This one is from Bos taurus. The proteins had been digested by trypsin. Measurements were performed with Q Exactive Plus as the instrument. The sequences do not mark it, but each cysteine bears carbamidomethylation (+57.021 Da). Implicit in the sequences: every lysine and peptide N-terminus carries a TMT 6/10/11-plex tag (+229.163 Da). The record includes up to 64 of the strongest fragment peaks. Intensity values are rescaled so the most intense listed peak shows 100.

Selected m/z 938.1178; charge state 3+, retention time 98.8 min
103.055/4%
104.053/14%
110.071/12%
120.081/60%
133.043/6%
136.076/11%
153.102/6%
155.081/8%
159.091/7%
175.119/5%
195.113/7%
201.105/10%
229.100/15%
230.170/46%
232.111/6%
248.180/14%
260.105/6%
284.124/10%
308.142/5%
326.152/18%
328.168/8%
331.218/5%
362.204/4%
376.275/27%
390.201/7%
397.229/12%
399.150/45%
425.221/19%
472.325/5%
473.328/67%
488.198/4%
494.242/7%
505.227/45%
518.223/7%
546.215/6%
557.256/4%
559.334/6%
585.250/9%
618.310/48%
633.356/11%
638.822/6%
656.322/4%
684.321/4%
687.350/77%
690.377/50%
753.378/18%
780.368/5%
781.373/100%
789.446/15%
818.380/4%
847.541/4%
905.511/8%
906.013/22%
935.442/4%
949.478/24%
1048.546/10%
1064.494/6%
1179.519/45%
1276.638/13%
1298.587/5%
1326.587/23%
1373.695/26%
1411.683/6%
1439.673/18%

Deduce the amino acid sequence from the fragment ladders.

The precursor at m/z 938.1178, charge 3+, has a neutral mass of 2811.332 Da.

Here is the y series, read from the C-terminus and starting from water plus a proton (19.018):
y1 376.275: +357.257 = K(+229.16)
y2 473.328: +97.053 = P
y3 633.356: +160.028 = C(+57.02)
y4 690.377: +57.021 = G
y5 789.446: +99.069 = V
y6 949.478: +160.032 = C(+57.02)
y7 1048.546: +99.068 = V
y9 1276.638: +228.092 = a gap that may be D + L/I, or E + V, or M + P, or N + N (this step gives no order)
y10 1373.695: +97.057 = P
Gap from the last y ion to MH+: 1438.64 = unidentified residues

b-ion ladder, read starting at the N-terminus, from a single proton (1.007):
b1 390.201: +389.194 = C(+57.02) with the terminal +229.16
b2 505.227: +115.026 = D
b3 618.310: +113.083 = L/I
b4 781.373: +163.063 = Y
b6 935.442: +154.069 = a gap that may be G + P (this step gives no order)
b7 1064.494: +129.052 = E
b8 1179.519: +115.025 = D
b9 1326.587: +147.068 = F
b10 1439.673: +113.086 = L/I

Combined: CDLY<154.069>EDFLP<228.092>VCVGCPK. These steps give only the mass of each gap. Read L as L or I.

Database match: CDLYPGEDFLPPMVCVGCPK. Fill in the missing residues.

Gap 154.069 -> PG (154.074)
Gap 228.092 -> PM (228.093)
Calculated mass 2811.351 Da; observed 2811.332 Da.

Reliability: 90%
Peak labels:
104.053	immonium M
120.081	immonium F
133.043	immonium C(cam)
136.076	immonium Y
155.081	internal-PG
195.113	internal-PP
201.105	internal-PM-CO
229.100	internal-PM
230.170	tag ion
232.111	internal-VC-CO
260.105	internal-VC
284.124	internal-PGE
326.152	internal-PPM
328.168	internal-PMV
362.204	a1+
376.275	y1+
390.201	b1+
399.150	internal-PGED
425.221	internal-PPMV
473.328	y2+
488.198	internal-PMVC
505.227	b2+
546.215	internal-PGEDF
585.250	internal-PPMVC
618.310	b3+
633.356	y3+
638.822	y9++
684.321	internal-PPMVCV
687.350	y10++
690.377	y4+
753.378	a4+
781.373	b4+
789.446	y5+
935.442	b6+
949.478	y6+
1048.546	y7+
1064.494	b7+
1179.519	b8+
1276.638	y9+
1298.587	a9+
1326.587	b9+
1373.695	y10+
1411.683	a10+
1439.673	b10+